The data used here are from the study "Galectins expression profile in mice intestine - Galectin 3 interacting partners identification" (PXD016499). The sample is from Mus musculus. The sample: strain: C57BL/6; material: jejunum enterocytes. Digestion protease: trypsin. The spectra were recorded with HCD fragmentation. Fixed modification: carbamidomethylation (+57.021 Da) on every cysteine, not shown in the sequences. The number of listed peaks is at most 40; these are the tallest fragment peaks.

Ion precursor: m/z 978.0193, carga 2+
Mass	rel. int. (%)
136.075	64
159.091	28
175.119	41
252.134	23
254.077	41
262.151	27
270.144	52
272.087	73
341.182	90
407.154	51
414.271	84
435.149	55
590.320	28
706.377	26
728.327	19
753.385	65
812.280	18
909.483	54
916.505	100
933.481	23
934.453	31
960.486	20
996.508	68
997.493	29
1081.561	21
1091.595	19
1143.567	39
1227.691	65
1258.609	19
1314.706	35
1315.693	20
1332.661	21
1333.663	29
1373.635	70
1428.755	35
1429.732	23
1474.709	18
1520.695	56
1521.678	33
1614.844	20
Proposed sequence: [+42.0106]-INAWNSPTLPIYEPGLK
Estimated confidence: very likely, 85%
Mods: acetylation on the N-terminus
Molecular formula: C92H139N21O26
Calculated monoisotopic mass: 1954.0200 Da
Share of listed intensity explained: 39%
Backbone bonds with an ion: 8 of 16
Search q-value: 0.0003
Protein: UDP-glucose 6-dehydrogenase (Ugdh, O70475)
Species: Mus musculus
Order taken from the database: I1-N2, P7-L9, P10-I11, Y12-E13, P14-K17
Peak annotations:
mz,ion
136.075,imm(Y)
159.091,imm(W)
252.134,b2-H2O
270.144,b2
341.182,b3
414.271,y4
706.377,y6
728.327,b6
916.505,y8
1227.691,y11
1314.706,y12
1428.755,y13
1614.844,y14